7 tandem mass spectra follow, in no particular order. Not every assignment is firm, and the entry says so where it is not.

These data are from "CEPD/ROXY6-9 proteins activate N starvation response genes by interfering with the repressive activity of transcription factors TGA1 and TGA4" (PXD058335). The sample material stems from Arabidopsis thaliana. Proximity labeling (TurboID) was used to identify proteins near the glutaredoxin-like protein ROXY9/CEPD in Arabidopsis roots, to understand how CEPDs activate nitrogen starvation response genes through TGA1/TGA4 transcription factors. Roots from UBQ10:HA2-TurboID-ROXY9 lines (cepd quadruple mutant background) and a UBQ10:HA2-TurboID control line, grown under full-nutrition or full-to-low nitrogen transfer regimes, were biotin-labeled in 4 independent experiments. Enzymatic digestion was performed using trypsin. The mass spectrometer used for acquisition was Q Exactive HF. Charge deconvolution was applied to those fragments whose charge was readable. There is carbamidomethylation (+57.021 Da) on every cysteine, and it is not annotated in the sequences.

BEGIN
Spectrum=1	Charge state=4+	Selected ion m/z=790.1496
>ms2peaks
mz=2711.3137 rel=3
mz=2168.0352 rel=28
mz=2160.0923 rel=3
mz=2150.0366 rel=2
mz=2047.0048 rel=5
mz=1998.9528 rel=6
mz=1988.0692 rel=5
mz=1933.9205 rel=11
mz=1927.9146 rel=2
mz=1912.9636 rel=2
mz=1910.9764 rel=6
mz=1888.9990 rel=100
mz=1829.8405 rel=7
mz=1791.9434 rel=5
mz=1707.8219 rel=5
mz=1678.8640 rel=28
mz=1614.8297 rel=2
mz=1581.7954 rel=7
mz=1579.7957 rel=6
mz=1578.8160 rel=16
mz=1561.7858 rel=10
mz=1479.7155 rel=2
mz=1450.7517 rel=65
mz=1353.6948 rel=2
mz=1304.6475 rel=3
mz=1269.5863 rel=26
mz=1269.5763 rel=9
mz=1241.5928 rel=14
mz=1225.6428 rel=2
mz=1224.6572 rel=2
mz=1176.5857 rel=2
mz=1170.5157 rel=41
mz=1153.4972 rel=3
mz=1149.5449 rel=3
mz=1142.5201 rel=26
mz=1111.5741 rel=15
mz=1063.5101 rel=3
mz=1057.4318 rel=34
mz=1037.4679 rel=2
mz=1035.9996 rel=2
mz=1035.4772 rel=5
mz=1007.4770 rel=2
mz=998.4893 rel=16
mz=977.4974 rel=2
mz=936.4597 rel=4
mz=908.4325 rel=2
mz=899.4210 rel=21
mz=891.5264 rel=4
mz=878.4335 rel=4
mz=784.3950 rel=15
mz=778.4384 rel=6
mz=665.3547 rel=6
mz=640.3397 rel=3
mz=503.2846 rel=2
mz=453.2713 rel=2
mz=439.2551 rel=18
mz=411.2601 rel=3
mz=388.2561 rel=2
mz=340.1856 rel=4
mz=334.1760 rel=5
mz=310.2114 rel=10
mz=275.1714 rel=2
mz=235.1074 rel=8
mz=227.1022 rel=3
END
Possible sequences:
  YAVICQENGLVPIVEPEILVDGSHDIQK plus a sodium ion in place of a proton (+21.982 Da), site not determined, highly likely, 90%
Fragment assignments: y17 at 1888.9990, y13 at 1450.7517, b10 at 1170.5157, b9 at 1057.4318, y15 at 1678.8640, b11 at 1269.5863, a10 at 1142.5201, y8 at 899.4210, internal PIVE at 439.2551, y9 at 998.4893, y10 at 1111.5741, y7 at 784.3950, a11 at 1241.5928, b17 at 1933.9205, internal LVP at 310.2114, b2 at 235.1074, y14 at 1579.7957, y16 at 1791.9434, b15 at 1707.8219, b3 at 334.1760, b18 at 2047.0048, y18 at 1988.0692, internal PEI at 340.1856, b19 at 2160.0923, y24 at 2711.3137, b10-NH3 at 1153.4972, y5 at 640.3397, internal EP at 227.1022, y4 at 503.2846, b13 at 1479.7155, y3 at 388.2561, y11 at 1224.6572, y2 at 275.1714, internal PEIL at 453.2713, y12 at 1353.6948

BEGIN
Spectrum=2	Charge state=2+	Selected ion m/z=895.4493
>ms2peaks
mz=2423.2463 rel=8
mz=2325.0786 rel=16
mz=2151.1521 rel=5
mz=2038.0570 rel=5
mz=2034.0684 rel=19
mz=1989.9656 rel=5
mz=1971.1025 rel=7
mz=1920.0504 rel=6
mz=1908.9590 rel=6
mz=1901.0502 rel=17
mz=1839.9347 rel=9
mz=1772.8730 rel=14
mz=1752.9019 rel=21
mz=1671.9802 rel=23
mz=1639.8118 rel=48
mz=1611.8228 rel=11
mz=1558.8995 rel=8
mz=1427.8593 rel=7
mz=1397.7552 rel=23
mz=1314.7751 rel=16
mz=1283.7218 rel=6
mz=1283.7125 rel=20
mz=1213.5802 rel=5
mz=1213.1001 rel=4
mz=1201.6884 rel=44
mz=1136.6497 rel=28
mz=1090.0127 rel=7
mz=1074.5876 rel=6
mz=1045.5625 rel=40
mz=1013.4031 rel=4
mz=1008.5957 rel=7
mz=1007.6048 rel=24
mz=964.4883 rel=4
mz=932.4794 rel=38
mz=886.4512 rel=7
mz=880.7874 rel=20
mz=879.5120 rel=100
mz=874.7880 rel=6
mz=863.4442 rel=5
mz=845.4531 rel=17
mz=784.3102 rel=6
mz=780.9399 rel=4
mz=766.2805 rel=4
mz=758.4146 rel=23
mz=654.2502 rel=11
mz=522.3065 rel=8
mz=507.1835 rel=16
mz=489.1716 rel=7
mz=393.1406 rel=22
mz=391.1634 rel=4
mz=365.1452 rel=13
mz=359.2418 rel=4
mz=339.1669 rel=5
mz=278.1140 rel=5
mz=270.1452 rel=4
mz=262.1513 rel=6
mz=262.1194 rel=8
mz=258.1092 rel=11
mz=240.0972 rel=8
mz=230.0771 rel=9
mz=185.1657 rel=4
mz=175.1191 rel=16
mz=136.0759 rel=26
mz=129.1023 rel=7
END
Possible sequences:
  (+27.99)-SNYNFEKPFLYLAR, about even, 55%
  S(+27.99)NYNFEKPFLYLAR, less likely, 35%
The peaks do not settle the modification site.
Fragment assignments under the best match: y7 at 879.5120, y9 at 1136.6497, Imm-Y at 136.0759, y8 at 1007.6048, y11 at 1397.7552, b3 at 393.1406, y10 at 1283.7125, b4 at 507.1835, y1 at 175.1191, a3 at 365.1452, b5 at 654.2502, b2 at 230.0771, y4 at 522.3065, b4-H2O at 489.1716, precursor-H2O 2+ at 886.4512, y3 at 359.2418, internal NFE at 391.1634

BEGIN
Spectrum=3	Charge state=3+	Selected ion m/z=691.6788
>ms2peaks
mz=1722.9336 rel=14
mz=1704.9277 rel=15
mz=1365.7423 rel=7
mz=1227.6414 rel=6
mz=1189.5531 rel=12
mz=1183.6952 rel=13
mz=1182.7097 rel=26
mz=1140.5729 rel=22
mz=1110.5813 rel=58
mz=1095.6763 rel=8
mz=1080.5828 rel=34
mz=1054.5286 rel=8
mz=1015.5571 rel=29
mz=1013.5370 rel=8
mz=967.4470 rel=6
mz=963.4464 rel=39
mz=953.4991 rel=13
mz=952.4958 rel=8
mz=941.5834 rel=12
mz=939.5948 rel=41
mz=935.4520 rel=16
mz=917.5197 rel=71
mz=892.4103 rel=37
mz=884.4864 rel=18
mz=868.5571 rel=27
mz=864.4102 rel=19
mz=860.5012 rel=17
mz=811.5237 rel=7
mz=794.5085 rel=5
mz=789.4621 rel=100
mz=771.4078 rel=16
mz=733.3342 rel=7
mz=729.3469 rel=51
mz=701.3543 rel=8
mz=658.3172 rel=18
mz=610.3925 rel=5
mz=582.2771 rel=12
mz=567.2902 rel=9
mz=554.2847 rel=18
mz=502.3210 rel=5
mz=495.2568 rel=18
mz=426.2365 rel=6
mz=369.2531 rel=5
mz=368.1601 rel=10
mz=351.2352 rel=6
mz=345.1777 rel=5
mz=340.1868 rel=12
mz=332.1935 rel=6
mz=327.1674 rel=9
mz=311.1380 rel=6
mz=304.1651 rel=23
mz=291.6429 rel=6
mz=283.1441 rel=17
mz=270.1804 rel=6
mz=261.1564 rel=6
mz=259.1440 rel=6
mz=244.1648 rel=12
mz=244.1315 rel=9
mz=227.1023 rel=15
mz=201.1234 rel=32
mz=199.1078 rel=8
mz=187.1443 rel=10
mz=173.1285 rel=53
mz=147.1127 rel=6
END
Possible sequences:
  (+27.99)-RHPYFYAPELLYYANK, highly likely, 85%
Elemental formula: C101H137N23O25
Calculated monoisotopic mass: 2072.0156 Da
Share of listed intensity explained: 35%
Backbone bonds with an ion: 12 of 15
From protein: Albumin (ALB, P02769)
Fragment assignments: y9 at 1110.5813, b5 at 729.3469, b7 at 963.4464, b6 at 892.4103, a6 at 864.4102, y4 at 495.2568, y7 at 884.4864, y5 at 658.3172, a4 at 554.2847, y6 at 771.4078, a7 at 935.4520, b4 at 582.2771, b9 at 1189.5531, internal PEL at 340.1868, y2-NH3 at 244.1315, y8 at 1013.5370, a5 at 701.3543, y2 at 261.1564, y1 at 147.1127, y3 at 332.1935, b4 2+ at 291.6429

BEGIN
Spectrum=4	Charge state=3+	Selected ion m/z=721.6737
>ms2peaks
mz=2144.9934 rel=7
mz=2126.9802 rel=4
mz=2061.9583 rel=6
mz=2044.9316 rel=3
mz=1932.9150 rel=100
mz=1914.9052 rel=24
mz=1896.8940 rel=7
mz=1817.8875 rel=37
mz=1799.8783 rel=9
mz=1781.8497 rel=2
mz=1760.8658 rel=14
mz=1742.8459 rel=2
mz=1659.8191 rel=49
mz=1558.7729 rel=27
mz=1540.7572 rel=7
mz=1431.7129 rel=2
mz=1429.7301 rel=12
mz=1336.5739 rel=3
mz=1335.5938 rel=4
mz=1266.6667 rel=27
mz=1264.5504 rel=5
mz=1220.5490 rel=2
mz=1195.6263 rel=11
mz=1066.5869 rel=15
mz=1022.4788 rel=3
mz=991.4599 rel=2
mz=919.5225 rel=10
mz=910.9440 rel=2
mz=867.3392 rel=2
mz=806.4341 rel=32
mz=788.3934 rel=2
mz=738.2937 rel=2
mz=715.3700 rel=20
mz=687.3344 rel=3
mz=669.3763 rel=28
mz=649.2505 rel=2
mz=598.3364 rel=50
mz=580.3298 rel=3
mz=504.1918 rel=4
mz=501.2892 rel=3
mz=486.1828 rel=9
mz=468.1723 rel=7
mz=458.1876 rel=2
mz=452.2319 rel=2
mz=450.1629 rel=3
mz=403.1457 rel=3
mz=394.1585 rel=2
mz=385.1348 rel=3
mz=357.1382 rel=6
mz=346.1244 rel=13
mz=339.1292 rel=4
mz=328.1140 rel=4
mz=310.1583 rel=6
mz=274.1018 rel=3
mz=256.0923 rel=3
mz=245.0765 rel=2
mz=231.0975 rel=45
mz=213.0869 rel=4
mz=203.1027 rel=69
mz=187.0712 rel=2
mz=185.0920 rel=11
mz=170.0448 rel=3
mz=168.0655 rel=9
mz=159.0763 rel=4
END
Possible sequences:
  TEDGTTEYAEFLHAPK(+226.08)K, highly likely, 90%
Elemental formula: C96H143N23O32S
Calculated monoisotopic mass: 2161.9990 Da
Share of listed intensity explained: 86%
Backbone bonds with an ion: 15 of 16
From protein: Phragmoplastin DRP1C (DRP1C, Q8LF21)
Fragment assignments: y15 at 1932.9150, a2 at 203.1027, y3 at 598.3364, y12 at 1659.8191, b2 at 231.0975, y14 at 1817.8875, y5 at 806.4341, y4 at 669.3763, y9 at 1266.6667, y11 at 1558.7729, y15-H2O at 1914.9052, y10 2+ at 715.3700, y7 at 1066.5869, y13 at 1760.8658, b3 at 346.1244, y10 at 1429.7301, y8 at 1195.6263, y6 at 919.5225, b5-H2O at 486.1828, y14-H2O at 1799.8783, y11-H2O at 1540.7572, y16 at 2061.9583, b2-H2O at 213.0869, b3-H2O at 328.1140, b5 at 504.1918, internal GT at 159.0763, b4-H2O at 385.1348, y16-NH3 at 2044.9316, internal DGT at 274.1018, b4 at 403.1457, y3-H2O at 580.3298, y2 at 501.2892, internal DGT-H2O at 256.0923, y16-H2O 2+ at 1022.4788, y13-H2O at 1742.8459, internal TEY at 394.1585, internal ED at 245.0765, internal PK(+226.08) at 452.2319

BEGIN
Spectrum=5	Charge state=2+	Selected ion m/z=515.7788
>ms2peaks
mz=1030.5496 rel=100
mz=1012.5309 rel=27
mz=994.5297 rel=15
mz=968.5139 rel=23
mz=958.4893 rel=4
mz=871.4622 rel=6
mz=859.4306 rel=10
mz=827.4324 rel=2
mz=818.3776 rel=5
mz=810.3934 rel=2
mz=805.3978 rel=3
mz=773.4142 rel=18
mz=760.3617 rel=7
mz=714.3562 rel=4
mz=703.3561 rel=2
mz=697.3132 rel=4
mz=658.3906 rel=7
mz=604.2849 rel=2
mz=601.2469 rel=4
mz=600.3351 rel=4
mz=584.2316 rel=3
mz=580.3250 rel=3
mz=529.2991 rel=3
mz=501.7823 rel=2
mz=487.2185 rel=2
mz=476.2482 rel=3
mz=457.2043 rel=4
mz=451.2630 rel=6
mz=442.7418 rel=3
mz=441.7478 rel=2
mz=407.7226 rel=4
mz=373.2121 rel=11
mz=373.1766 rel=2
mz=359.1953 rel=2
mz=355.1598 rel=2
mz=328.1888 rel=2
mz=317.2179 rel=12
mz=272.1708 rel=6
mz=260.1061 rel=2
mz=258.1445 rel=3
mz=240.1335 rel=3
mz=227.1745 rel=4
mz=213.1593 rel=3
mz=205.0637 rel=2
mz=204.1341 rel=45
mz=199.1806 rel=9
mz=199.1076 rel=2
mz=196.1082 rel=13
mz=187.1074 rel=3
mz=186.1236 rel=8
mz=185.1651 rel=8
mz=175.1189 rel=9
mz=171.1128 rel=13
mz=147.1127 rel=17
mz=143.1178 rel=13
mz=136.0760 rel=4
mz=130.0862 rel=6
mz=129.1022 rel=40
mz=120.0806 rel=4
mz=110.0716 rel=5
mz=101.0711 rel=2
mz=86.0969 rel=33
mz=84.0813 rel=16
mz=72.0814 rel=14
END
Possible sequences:
  (+27.99)-TKDNNLLGK, highly likely, 85%
  T(+27.99)KDNNLLGK, less likely, 5%
The peaks do not settle the modification site.
Elemental formula: C43H75N13O16
Calculated monoisotopic mass: 1029.5455 Da
Share of listed intensity explained: 57%
Backbone bonds with an ion: 8 of 8
Fragment assignments under the best match: precursor at 1030.5496, y2 at 204.1341, y1-H2O at 129.1022, Imm-L/I at 86.0969, y7 at 773.4142, y1 at 147.1127, Imm-K-NH3 at 84.0813, y3 at 317.2179, y2-H2O at 186.1236, y6 at 658.3906, y1-NH3 at 130.0862, y8 2+ at 451.2630, internal DNNL at 457.2043, b5 at 601.2469, b6-NH3 at 697.3132, b2-H2O at 240.1335, b2 at 258.1445, y2-NH3 at 187.1074, b5-NH3 at 584.2316, y8-NH3 2+ at 442.7418, b4 at 487.2185, b7 at 827.4324, b3 at 373.1766, b7-NH3 at 810.3934, b3-H2O at 355.1598

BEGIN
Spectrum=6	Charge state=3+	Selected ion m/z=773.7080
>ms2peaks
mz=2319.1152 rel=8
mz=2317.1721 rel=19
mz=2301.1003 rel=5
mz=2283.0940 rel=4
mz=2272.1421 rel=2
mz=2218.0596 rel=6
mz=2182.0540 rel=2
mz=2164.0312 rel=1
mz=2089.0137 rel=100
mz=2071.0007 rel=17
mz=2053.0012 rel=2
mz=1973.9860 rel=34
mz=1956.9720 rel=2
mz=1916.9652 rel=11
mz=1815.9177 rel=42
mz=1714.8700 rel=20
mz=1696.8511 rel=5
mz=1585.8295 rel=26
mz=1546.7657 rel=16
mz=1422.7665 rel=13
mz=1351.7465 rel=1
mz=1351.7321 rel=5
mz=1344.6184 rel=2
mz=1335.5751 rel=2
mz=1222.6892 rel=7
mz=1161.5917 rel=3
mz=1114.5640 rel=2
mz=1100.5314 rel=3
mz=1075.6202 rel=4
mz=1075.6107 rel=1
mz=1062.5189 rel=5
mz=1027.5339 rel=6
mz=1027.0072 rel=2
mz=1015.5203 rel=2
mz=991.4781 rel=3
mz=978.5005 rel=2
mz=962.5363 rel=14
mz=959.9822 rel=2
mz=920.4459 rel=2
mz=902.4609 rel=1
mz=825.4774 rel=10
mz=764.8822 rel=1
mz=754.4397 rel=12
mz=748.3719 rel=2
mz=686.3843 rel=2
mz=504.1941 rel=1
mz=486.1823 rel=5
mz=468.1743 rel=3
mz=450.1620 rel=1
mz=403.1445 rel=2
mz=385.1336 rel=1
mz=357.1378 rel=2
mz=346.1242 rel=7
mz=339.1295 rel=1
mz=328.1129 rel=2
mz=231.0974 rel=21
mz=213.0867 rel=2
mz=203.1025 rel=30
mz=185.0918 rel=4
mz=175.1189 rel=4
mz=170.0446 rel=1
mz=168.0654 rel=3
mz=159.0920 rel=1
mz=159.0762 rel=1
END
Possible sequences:
  TEDGTTEYAEFLHAPKK(+226.08)R, about even, 45%
  TEDGTTEYAEFLHAPK(+226.08)KR, about even, 45%
The peaks do not settle the modification site.
From protein: Phragmoplastin DRP1C (DRP1C, Q8LF21)
Fragment assignments under the best match: y16 at 2089.0137, y13 at 1815.9177, y15 at 1973.9860, a2 at 203.1025, y11 at 1585.8295, b2 at 231.0974, y12 at 1714.8700, y16-H2O at 2071.0007, y6 at 962.5363, y10 at 1422.7665, y4 at 754.4397, y14 at 1916.9652, y5 at 825.4774, precursor at 2319.1152, y8 at 1222.6892, b3 at 346.1242, y17 at 2218.0596, y12-H2O at 1696.8511, b5-H2O at 486.1823, y9 at 1351.7321, y1 at 175.1189, y7 at 1075.6202, y17-H2O 2+ at 1100.5314, y15-NH3 at 1956.9720, b3-H2O at 328.1129, y15-H2O 2+ at 978.5005, b4 at 403.1445, b2-H2O at 213.0867, b5 at 504.1941, b4-H2O at 385.1336, internal GT at 159.0762

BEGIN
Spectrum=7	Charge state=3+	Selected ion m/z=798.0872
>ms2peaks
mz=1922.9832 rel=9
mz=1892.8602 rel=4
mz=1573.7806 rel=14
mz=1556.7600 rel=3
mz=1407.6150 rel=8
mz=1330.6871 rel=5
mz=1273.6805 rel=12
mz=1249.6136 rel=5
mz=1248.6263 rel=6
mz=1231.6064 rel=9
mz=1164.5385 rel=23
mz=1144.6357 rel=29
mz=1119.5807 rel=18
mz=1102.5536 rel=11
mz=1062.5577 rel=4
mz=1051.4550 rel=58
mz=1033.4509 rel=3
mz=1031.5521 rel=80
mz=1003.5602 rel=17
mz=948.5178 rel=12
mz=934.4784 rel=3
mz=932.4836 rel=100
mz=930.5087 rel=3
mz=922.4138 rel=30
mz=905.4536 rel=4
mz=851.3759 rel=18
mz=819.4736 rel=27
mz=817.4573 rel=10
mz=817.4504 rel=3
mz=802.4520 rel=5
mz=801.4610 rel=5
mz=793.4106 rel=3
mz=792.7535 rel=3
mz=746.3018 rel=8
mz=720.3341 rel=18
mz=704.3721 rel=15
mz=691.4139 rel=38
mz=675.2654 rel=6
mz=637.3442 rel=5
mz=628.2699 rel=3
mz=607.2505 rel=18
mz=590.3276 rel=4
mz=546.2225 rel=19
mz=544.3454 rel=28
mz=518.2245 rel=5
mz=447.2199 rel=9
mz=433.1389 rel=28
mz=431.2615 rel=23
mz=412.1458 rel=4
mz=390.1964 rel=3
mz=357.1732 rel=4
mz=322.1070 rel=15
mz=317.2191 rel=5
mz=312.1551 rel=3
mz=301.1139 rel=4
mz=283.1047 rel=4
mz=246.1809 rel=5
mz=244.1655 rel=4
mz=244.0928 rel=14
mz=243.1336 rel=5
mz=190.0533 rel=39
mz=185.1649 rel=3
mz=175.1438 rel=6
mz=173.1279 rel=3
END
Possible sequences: unidentified